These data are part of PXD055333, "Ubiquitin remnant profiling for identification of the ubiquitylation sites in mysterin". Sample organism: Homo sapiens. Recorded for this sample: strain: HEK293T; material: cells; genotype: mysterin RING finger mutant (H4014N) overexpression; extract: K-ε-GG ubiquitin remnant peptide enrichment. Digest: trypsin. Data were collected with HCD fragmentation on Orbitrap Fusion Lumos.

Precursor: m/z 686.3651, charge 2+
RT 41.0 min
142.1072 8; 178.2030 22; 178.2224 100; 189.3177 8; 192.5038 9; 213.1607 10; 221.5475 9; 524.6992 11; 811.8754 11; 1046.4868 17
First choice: VLIGENEK(gg)AER
How sure: 60%
Precursor neutral mass: 1370.716 Da
Identified fragments:
b2 213.1607
y8 1046.4868